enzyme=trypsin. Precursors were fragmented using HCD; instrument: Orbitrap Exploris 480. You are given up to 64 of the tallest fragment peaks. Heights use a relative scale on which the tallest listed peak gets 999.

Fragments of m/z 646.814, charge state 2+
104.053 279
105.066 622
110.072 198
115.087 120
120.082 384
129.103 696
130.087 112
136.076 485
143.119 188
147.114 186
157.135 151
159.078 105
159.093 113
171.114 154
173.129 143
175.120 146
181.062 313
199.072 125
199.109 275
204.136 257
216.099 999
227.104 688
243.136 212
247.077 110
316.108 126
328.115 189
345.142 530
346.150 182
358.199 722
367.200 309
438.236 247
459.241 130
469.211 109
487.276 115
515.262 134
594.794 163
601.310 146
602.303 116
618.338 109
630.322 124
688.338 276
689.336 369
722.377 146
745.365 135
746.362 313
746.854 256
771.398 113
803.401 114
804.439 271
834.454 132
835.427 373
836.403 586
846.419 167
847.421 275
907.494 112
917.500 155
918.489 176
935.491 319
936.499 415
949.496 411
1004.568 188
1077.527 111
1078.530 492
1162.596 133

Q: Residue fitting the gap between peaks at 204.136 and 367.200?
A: Between the peaks lies a gap of 163.064, matching tyrosine (Y), for which the residue mass is 163.063.

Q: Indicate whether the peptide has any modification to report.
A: None to report.

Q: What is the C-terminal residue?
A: The residue is lysine (K).

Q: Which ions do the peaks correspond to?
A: 147.11 y1 +K, 204.14 y2 +G, 367.20 y3 +Y, 438.24 y4 +A, 688.34 y6 +SY, 1077.53 y9 +ELF, 216.10 b2 +SQ, 345.14 b3 +E, 129.10 y1-H2O, 130.09 y1-NH3, 199.07 b2-NH3, 328.12 b3-NH3, 469.21 int FSYA, 120.08 F immonium, 136.08 Y immonium

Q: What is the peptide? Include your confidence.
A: SQELFSYAYGK
Reliability: 99%

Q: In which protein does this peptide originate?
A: Hydrogenase (C3Y92_00580, A0A4P6HFE0, Solidesulfovibrio carbinolicus), residues 64 to 74.

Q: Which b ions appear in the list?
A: b2 and b3.

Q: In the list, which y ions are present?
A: y1, y2, y3, y4, y6 and y9.